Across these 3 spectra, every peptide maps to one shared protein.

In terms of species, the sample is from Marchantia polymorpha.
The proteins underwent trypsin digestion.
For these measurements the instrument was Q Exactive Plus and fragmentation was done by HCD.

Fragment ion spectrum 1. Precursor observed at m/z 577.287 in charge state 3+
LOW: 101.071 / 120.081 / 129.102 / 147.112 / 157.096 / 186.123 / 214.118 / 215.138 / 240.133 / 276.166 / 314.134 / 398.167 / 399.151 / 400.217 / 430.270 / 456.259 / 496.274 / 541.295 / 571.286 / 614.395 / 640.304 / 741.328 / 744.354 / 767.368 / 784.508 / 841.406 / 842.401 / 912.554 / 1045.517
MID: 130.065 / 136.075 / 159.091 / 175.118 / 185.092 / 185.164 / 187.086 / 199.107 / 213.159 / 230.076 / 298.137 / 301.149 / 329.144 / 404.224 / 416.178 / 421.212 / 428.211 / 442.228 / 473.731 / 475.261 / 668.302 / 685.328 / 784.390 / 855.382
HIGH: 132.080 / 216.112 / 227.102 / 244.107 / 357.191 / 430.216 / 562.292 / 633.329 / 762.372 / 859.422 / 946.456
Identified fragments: y1+ +R (175.118); y2+ +T (276.166); y3+ +Q (404.224); y4+ +A (475.261); y5+ +S (562.292); y6+ +A (633.329); y7+ +E (762.372); y8+ +P (859.422); y8++ (430.216); y9+ +S (946.456); y9++ (473.731); y10+ +V (1045.517); b2+ +GW (244.107); b3+ +L (357.191); b4+ +V (456.259); b5+ +D (571.286); b6+ +N (685.328); b7+ +V (784.390); y7-H2O+ (744.354); y8-H2O+ (841.406); y8-NH3+ (842.401); y8-H2O++ (421.212); b6-NH3+ (668.302); b7-NH3+ (767.368); a2+ (216.112); internal-SP-CO (157.096); internal-SP (185.092); internal-LV-CO (185.164); internal-NV-CO (186.123); internal-PE-CO (199.107); internal-LV (213.159); internal-NV (214.118); internal-PE (227.102); internal-DN (230.076); internal-PEA (298.137); internal-NVS (301.149); internal-SPE (314.134); internal-VDN (329.144); internal-DNVS (416.178); internal-VDNV (428.211); internal-LVDN (442.228); Imm-Q (101.071); Imm-W (159.091)
First choice: GWLVDNVSPEASAQTR
Posterior probability: 99%

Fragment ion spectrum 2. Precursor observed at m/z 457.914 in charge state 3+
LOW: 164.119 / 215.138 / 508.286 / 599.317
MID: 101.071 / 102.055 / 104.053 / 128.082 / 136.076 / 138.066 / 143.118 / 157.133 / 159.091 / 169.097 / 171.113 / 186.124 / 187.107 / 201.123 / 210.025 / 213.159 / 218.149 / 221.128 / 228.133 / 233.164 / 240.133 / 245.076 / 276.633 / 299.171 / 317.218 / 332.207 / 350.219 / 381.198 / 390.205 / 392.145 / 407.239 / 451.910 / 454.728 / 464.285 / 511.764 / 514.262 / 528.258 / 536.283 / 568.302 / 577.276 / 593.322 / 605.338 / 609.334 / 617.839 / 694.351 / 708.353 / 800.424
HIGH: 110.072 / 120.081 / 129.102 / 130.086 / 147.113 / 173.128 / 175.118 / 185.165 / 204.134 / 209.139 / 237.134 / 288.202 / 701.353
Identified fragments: y1+ +K (147.113); y2+ +G (204.134); y3+ +I (317.218); y4+ +F (464.285); y5+ +E (593.322); y6+ +D (708.353); y9++ +GEK (511.764); y10++ +L (568.302); y11++ +V (617.839); b2+ +HV (237.134); b3+ +L (350.219); b4+ +G (407.239); b5+ +E (536.283); b7++ +KD (390.205); b8++ +E (454.728); b9++ +F (528.258); y1-H2O+ (129.102); y1-NH3+ (130.086); y2-H2O+ (186.124); y2-NH3+ (187.107); b3-H2O+ (332.207); b7-H2O++ (381.198); a2+ (209.139); a5+ (508.286); parent-H2O+++ (451.910); internal-LG-CO (143.118); internal-LG (171.113); internal-VL-CO (185.165); internal-VL (213.159); internal-DE (245.076); internal-DEF (392.145); Imm-E (102.055); Imm-H (110.072); Imm-F (120.081)
First choice: HVLGEKDEFIGK
Posterior probability: 99%

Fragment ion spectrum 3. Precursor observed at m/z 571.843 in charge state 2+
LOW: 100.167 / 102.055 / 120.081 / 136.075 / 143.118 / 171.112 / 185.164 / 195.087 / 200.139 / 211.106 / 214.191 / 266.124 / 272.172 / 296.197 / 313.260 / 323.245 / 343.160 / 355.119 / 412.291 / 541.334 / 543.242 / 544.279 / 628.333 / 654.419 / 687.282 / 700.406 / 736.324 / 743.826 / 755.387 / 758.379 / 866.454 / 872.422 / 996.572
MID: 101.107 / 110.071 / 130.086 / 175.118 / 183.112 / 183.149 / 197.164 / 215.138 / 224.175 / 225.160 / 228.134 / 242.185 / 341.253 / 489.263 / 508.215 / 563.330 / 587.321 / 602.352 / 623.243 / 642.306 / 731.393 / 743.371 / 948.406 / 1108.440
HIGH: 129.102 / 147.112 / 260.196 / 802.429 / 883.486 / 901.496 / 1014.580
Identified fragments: y1+ +K (147.112); y2+ +I (260.196); y4+ +ND (489.263); y5+ +L (602.352); y6+ +E (731.393); y7+ +A (802.429); y8+ +V (901.496); y9+ +L (1014.580); b2+ +KL (242.185); b3+ +V (341.253); b4+ +A (412.291); b5+ +E (541.334); b6+ +L (654.419); b8+ +ND (883.486); b9+ +I (996.572); y1-H2O+ (129.102); y1-NH3+ (130.086); b2-H2O+ (224.175); b2-NH3+ (225.160); b3-H2O+ (323.245); b8-NH3+ (866.454); a1+ (101.107); a2+ (214.191); a3+ (313.260); parent-NH3++ (563.330); internal-VA-CO (143.118); internal-VA (171.112); internal-LND (343.160); Imm-E (102.055)
First choice: KLVAELNDIK
Posterior probability: 99%
Probably mixed in: LNLAGHC(cam)PDIDGSGC(cam)K [z=3] - b2+ (228.134); y5+ (508.215); y6+ (623.243); y7+ (736.324); y9+ (948.406); y10+ (1108.440)

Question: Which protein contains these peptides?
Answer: Triosephosphate isomerase (AXG93_1154s1870, A0A176WT02).

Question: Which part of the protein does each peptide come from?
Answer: KLVAELNDIK (112-121), HVLGEKDEFIGK (189-200), GWLVDNVSPEASAQTR (279-294).

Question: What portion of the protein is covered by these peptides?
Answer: Sequence coverage: 38/344 residues, 11%.